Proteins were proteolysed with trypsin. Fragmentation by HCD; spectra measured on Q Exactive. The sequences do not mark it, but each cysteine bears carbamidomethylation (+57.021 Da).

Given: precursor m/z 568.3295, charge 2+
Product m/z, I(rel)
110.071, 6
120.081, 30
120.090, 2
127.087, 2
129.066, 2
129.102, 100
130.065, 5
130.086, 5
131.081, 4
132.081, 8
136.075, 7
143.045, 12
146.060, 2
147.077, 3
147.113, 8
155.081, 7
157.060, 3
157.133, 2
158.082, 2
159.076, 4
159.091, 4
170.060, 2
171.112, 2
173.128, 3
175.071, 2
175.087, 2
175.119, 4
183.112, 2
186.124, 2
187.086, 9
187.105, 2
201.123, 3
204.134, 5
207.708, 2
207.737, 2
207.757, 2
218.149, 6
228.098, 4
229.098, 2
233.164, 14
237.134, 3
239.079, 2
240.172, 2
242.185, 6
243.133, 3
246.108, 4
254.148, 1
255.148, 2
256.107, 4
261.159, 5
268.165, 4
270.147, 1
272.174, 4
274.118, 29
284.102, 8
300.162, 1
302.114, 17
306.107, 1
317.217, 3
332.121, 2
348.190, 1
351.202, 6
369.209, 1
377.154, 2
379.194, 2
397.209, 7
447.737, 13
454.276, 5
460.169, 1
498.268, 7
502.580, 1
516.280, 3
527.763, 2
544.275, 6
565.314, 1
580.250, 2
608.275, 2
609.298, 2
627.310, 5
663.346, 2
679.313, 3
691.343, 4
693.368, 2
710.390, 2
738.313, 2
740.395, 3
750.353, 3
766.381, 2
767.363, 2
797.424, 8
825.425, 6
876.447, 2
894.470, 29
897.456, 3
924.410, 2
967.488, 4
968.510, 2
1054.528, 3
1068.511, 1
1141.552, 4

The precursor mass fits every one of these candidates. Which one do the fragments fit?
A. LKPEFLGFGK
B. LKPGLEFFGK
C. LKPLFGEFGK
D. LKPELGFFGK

B (LKPGLEFFGK). The b and y ion matches total 8 for A, 10 for B, 7 for C and 8 for D.

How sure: very high, 99%
Interpreted peaks: {"y1-H2O": 129.102, "Imm-F": 120.081, "y8": 894.470, "y8 2+": 447.737, "y1": 147.113, "y7": 797.424, "internal-PGLE": 397.209, "y4": 498.268, "y3": 351.202, "internal-PGLEF": 544.275, "b2": 242.185, "y1-NH3": 130.086, "y5": 627.310, "y2": 204.134, "internal-PGLEFF": 691.343, "internal-PGL": 268.165, "y6": 740.395, "y2-NH3": 187.105, "y2-H2O": 186.124, "y5-H2O": 609.298}